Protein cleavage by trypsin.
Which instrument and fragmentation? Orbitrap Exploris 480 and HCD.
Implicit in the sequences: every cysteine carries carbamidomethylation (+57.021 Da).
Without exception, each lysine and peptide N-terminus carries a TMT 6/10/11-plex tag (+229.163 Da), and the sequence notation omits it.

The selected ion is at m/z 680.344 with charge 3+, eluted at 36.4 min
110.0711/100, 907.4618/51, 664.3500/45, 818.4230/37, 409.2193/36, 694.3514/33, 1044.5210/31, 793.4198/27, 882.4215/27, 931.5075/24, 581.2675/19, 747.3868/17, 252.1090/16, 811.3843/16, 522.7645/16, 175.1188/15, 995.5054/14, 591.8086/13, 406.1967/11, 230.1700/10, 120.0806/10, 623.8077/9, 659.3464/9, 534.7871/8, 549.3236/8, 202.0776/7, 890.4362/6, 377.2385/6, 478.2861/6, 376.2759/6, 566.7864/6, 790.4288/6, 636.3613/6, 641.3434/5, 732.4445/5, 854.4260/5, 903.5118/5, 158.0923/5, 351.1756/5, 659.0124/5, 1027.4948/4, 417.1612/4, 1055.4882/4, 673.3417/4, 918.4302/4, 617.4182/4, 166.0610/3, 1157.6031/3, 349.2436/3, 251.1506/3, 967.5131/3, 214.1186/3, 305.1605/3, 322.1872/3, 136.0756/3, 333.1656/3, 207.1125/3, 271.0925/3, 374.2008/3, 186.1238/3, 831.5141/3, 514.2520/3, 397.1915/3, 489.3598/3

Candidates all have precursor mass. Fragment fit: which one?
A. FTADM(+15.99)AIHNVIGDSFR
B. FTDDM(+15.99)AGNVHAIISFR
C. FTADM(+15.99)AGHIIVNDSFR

Candidate A.

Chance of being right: 99%
Fragment assignments: {"imm. H": 110.0711, "y8": 907.4618, "b4": 664.3500, "b6-CH4SO": 818.4230, "y3": 409.2193, "y6": 694.3514, "y9": 1044.5210, "y7": 793.4198, "b6": 882.4215, "b7-CH4SO": 931.5075, "y5": 581.2675, "b5-CH4SO": 747.3868, "HN internal": 252.1090, "b5": 811.3843, "y9^2": 522.7645, "y1": 175.1188, "b7": 995.5054, "intact tag": 230.1700, "imm. F": 120.0806, "b9^2": 623.8077, "prec-CH4SO^3 M+1": 659.3464, "b3": 549.3236, "y8-NH3": 890.4362, "b1": 377.2385, "b2": 478.2861, "b8^2": 566.7864, "a6": 854.4260, "y1-NH3": 158.0923, "HNV internal": 351.1756, "prec-CH4SO^3": 659.0124, "y9-NH3": 1027.4948, "b10^2": 673.3417, "y10": 1157.6031, "a1": 349.2436, "IH internal": 251.1506, "a7": 967.5131, "NV internal": 214.1186, "y2-NH3": 305.1605, "y2": 322.1872, "NV-CO internal": 186.1238, "y9-NH3^2": 514.2520}